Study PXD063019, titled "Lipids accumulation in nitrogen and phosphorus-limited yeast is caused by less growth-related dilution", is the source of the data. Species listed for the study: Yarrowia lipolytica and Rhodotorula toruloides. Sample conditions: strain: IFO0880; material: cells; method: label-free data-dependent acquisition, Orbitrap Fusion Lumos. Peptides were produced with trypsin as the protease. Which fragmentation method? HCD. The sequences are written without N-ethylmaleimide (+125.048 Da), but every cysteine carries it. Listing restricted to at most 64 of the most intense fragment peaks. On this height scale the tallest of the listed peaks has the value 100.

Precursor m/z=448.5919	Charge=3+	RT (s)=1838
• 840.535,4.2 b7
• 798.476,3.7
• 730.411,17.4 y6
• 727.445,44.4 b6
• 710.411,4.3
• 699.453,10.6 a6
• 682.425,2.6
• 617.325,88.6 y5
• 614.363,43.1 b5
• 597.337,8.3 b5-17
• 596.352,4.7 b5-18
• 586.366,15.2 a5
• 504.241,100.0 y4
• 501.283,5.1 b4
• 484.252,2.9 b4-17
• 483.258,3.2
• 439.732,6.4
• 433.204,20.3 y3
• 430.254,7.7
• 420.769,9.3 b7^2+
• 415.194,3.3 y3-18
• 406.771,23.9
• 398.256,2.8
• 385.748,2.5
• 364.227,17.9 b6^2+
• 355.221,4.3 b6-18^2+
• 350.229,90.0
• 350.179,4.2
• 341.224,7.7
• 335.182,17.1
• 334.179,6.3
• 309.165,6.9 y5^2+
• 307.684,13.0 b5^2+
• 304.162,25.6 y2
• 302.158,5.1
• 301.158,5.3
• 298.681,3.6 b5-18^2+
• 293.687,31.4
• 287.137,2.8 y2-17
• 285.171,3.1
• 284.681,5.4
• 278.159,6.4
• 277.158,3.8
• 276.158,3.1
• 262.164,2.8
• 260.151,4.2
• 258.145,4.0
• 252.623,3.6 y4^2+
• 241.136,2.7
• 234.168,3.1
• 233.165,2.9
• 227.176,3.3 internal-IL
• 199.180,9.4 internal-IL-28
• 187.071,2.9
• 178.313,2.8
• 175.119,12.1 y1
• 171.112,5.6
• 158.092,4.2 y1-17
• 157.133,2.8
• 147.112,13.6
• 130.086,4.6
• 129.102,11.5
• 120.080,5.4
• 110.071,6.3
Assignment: KRESILLAEER
Chance of being right: 99%
Elemental formula: C57H102N18O19; Theoretical neutral mass: 1342.7569 Da; Error: -2.2 ppm; Matched intensity: 60%; Backbone bonds with an ion: 7 of 10; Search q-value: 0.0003; Measured neutral mass: 1342.754 Da; Order not shown by the fragments: K1-S4